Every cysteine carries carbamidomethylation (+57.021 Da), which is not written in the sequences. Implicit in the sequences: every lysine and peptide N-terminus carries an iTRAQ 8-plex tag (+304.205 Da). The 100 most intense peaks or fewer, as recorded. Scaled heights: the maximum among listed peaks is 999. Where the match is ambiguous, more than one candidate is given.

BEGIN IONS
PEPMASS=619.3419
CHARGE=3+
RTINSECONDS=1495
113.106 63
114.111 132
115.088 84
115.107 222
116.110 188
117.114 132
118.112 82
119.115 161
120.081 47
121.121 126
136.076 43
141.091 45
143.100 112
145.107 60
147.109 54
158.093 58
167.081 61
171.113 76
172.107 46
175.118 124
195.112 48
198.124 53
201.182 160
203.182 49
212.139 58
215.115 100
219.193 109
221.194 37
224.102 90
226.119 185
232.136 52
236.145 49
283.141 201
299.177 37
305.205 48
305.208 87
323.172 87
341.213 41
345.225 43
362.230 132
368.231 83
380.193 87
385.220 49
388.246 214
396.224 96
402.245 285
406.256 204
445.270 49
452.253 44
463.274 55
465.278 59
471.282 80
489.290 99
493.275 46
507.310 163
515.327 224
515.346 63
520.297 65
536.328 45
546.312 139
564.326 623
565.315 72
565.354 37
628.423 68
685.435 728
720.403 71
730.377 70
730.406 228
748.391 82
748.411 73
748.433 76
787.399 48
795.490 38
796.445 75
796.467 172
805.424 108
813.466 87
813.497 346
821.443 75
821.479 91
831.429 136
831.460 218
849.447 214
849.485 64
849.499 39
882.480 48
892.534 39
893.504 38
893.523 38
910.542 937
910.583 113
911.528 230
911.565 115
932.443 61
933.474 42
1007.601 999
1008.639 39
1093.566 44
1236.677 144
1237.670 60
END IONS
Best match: TTGPSTPPQGLLGLGR
P(correct): 99%
Lower-ranked matches: none
Mods: only the fixed ones
Chemical formula: C74[13C]7H138N23[15N]O25
Theoretical neutral mass: 1855.0470 Da
Error: -23.2 ppm
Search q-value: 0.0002
Annotation: 175.118 = y_1 | 232.136 = y_2 | 345.225 = y_3 | 402.245 = y_4 | 515.327 = y_5 | 628.423 = y_6 | 685.435 = y_7 | 813.497 = y_8 | 910.542 = y_9 | 1007.601 = y_10 | 406.256 = b_1 | 507.310 = b_2 | 564.326 = b_3 | 748.411 = b_5 | 849.447 = b_6 | 158.093 = y_1-NH3 | 215.115 = y_2-NH3 | 385.220 = y_4-NH3 | 796.467 = y_8-NH3 | 893.523 = y_9-NH3 | 489.290 = b_2-H2O | 546.312 = b_3-H2O | 730.406 = b_5-H2O | 831.460 = b_6-H2O | 536.328 = a_3 | 171.113 = int. GL | 195.112 = int. PP | 198.124 = int. PQ-CO | 226.119 = int. PQ | 283.141 = int. PQG | 323.172 = int. PPQ | 341.213 = int. GLLG | 380.193 = int. PPQG | 396.224 = int. PQGL | 493.275 = int. PPQGL | 305.208 = tag ion | 113.106 = tag reporter | 114.111 = tag reporter | 115.107 = tag reporter | 116.110 = tag reporter | 117.114 = tag reporter | 118.112 = tag reporter | 119.115 = tag reporter | 121.121 = tag reporter

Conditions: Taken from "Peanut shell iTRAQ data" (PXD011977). The sample was sourced from Arachis hypogaea. The sample: run type: fraction series; material: shell; extract: high-pH reversed-phase peptide fraction; itraq channels: mixed treatment conditions. Cleavage enzyme: trypsin. The spectra were recorded on TripleTOF 5600.